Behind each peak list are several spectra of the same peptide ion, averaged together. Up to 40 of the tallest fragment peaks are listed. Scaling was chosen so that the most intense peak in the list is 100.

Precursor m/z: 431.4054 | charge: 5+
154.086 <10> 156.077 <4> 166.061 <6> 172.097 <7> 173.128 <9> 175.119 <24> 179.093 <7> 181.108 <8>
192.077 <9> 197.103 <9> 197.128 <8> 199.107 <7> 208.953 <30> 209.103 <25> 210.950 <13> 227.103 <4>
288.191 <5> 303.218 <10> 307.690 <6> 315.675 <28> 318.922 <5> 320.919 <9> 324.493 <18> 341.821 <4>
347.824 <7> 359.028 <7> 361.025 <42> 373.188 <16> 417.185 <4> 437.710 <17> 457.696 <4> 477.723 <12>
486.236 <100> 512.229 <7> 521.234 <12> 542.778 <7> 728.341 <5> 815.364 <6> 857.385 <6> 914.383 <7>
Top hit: AHSHSHTSSHLPEDNNARR
Estimated confidence: 90%
Alternative assignments: n/a
Chemical formula: C86H133N35O31
Bond coverage: 7 of 18
Protein match: Zinc transporter ZitB (zitB, P75757)
Protein positions: 2-20
Taxon: Escherichia coli
Marked peaks: {"y1": 175.119, "a2": 181.108, "int. PE-CO": 199.107, "b2": 209.103, "int. PE": 227.103, "y5²⁺": 315.675, "y8³⁺": 324.493, "y6²⁺": 373.188, "y7²⁺": 437.710, "b9-H2O²⁺": 457.696, "y8-NH3²⁺": 477.723, "y8²⁺": 486.236, "y9²⁺": 542.778, "y6-NH3": 728.341, "y7-NH3": 857.385, "b9-H2O": 914.383}

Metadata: The specimen is from Escherichia coli. Method used for fragmentation: HCD.